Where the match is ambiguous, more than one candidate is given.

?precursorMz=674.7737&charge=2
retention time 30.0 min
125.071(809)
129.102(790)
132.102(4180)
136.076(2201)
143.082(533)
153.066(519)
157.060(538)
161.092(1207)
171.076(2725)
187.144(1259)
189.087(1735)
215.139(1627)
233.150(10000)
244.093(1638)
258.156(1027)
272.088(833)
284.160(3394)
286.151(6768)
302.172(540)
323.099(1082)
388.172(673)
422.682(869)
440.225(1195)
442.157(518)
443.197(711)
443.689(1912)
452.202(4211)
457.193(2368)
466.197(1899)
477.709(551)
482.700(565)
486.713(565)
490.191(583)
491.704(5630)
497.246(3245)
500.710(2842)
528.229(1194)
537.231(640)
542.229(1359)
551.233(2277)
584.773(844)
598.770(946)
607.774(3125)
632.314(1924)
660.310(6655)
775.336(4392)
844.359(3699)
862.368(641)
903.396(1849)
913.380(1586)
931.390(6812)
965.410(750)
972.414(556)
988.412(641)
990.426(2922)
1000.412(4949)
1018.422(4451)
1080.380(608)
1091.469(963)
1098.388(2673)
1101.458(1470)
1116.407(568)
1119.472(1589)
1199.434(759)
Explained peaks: 132.102 y1+ | 233.150 y2+ | 286.151 b2+ | 440.225 b4+ | 497.246 b5+ | 660.310 b6+ | 775.336 b7+ | 388.172 b7++ | 1116.407 b10+ | 215.139 y2-H2O+ | 302.172 y3-H2O+ | 844.359 b8-H3PO4+ | 422.682 b8-H3PO4++ | 931.390 b9-H3PO4+ | 466.197 b9-H3PO4++ | 1018.422 b10-H3PO4+ | 1098.388 b10-H2O+ | 1119.472 b11-H3PO4+ | 1199.434 b11-H2O+ | 258.156 a2+ | 632.314 a6+ | 161.092 internal ST-CO | 171.076 internal ST-H2O | 189.087 internal ST | 490.191 internal PGGYD | 136.076 immonium Y
Candidates:
- REPGGYDS(+79.97)SSTL [55%]
- REPGGYDSS(+79.97)STL [45%]
Protein match: Segment polarity protein dishevelled homolog DVL-3 (DVL3, Q92997)
Measured neutral mass: 1347.533 Da

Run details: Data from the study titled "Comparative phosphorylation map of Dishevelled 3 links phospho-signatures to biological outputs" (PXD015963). The biological source of the sample is Homo sapiens. Sample conditions: strain: HEK293T; material: cells, anti-FLAG immunoprecipitate (DVL3 gel band); genotype: FLAG-DVL3 overexpression; treatment: Aurora A co-expression; extract: TiO2 phosphopeptide enrichment. Proteolysis was carried out with trypsin. Data were collected with HCD fragmentation on LTQ Orbitrap Elite.